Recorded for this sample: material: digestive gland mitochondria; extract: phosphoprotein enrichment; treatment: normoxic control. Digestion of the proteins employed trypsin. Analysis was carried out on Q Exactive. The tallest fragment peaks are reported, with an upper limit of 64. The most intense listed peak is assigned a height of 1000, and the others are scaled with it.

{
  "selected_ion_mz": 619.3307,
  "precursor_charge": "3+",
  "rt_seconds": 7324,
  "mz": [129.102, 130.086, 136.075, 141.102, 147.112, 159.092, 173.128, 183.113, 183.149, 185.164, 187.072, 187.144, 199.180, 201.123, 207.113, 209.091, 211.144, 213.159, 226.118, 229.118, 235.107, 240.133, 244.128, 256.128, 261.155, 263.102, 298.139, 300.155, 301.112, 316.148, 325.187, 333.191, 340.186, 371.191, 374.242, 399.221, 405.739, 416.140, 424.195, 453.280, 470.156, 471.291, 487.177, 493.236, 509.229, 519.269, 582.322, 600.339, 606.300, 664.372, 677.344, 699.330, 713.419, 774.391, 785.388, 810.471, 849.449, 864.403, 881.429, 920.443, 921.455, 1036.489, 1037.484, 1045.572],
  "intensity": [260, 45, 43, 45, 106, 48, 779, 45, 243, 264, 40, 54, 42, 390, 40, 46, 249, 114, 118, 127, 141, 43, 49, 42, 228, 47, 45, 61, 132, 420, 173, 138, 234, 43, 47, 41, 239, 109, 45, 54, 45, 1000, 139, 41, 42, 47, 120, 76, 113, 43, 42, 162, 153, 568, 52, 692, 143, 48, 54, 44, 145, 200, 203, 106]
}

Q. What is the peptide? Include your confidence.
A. {"VLADANDLSFPLEPLNK": "99%"}

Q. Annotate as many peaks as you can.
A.
471.291 y4
810.471 y7
316.148 internal DLS
185.164 a2
129.102 y1-H2O
405.739 y7^2
340.186 internal PLE
261.155 y2
325.187 internal PLN
699.330 b7
713.419 y6
301.112 internal DAN
582.322 y5-H2O
213.159 b2
416.140 internal DAND
147.112 y1
600.339 y5
300.155 internal LAD
881.429 b9-H2O
453.280 y4-H2O
244.128 y2-NH3
374.242 y3
298.139 internal DLS-H2O
130.086 y1-NH3
371.191 internal LADA
399.221 b4

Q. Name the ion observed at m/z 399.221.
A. m/z 399.221 = b4; the first 4 residues (VLAD), charge 1+.